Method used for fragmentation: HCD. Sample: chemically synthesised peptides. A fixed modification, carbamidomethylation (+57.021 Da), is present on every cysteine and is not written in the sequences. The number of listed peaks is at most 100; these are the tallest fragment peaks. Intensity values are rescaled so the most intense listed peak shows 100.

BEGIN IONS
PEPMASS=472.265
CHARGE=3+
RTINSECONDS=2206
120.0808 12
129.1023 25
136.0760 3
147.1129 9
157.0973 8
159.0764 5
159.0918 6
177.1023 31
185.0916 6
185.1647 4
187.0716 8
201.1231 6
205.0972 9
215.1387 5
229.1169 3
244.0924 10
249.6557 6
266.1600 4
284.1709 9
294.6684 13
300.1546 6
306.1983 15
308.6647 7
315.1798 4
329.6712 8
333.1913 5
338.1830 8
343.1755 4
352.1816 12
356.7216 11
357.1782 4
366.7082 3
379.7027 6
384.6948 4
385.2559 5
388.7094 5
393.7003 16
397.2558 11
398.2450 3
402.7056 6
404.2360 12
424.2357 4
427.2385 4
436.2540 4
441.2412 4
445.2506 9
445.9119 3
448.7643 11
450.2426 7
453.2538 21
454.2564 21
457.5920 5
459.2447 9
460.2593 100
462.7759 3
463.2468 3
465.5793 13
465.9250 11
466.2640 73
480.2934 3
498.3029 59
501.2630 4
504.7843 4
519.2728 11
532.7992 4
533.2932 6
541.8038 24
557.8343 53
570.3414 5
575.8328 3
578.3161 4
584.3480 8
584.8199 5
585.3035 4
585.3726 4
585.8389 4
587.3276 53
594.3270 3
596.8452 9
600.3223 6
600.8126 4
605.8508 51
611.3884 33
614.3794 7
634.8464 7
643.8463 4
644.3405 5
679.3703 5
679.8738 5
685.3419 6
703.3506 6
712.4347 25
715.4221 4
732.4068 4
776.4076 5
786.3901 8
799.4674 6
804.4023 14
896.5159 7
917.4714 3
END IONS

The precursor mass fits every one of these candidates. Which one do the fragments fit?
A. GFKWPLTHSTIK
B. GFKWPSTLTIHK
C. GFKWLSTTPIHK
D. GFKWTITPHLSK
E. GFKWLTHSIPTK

Answer: B

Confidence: 0.99
Explained peaks: 466.2640 = parent-H2O³⁺; 498.3029 = y4; 605.8508 = y10²⁺; 611.3884 = y5; 177.1023 = a2; 129.1023 = y1-H2O; 712.4347 = y6; 541.8038 = y9²⁺; 393.7003 = b7-H2O²⁺; 306.1983 = y5²⁺; 804.4023 = b7; 120.0808 = imm. F; 404.2360 = y10³⁺; 352.1816 = b6²⁺; 448.7643 = y8²⁺; 356.7216 = y6²⁺; 519.2728 = b4; 397.2558 = y3; 284.1709 = y2; 596.8452 = y10-H2O²⁺; 147.1129 = y1; 459.2447 = b8²⁺; 205.0972 = b2; 786.3901 = b7-H2O; 157.0973 = internal-PS-CO; 634.8464 = b11²⁺; 896.5159 = y8; 308.6647 = b5²⁺; 450.2426 = b8-H2O²⁺; 185.0916 = internal-PS; 533.2932 = y9-NH3²⁺; 799.4674 = y7; 703.3506 = b6; 402.7056 = b7²⁺; 249.6557 = y4²⁺; 159.0918 = imm. W; 685.3419 = b6-H2O; 300.1546 = b5-NH3²⁺; 333.1913 = b3; 776.4076 = a7; 215.1387 = internal-TL; 343.1755 = b6-H2O²⁺; 315.1798 = b3-H2O; 532.7992 = y9-H2O²⁺; 501.2630 = b4-H2O; 266.1600 = y2-H2O; 480.2934 = y4-H2O